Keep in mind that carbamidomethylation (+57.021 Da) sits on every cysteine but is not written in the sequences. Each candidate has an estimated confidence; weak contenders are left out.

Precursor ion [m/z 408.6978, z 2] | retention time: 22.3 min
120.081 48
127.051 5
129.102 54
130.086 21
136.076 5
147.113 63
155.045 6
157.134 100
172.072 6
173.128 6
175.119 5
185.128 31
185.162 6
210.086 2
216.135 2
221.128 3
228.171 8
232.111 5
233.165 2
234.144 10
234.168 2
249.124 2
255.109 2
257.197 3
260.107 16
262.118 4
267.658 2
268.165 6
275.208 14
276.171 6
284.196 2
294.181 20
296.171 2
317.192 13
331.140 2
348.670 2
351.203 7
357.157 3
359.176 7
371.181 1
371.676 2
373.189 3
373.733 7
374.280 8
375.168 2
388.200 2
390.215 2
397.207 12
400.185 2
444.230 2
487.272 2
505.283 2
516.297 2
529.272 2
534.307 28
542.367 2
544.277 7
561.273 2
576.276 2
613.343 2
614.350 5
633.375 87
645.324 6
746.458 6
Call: GNTFYSK (very strong, 98%)
Modified residues: none | Calculated monoisotopic mass: 815.3814 Da | Precursor mass error: -0.4 ppm | Share of listed intensity explained: 35% | Backbone bonds with an ion: 5 of 6 | Observed mass: 815.381 Da | Residues whose order the peaks leave open: G1-N2
Peak identities:
147.113  y1
234.144  y2
397.207  y3
544.277  y4
645.324  y5
172.072  b2
129.102  y1-H2O
130.086  y1-NH3
216.135  y2-H2O
371.181  y6-H2O++
371.676  y6-NH3++
155.045  b2-NH3
255.109  b3-H2O
400.185  parent-NH3++
120.081  immonium F
136.076  immonium Y

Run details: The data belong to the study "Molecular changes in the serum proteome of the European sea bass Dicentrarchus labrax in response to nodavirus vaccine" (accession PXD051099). Source species: Dicentrarchus labrax. Conditions of this sample: material: blood serum. Protein digestion was performed with trypsin. These spectra were measured on Orbitrap Exploris 480.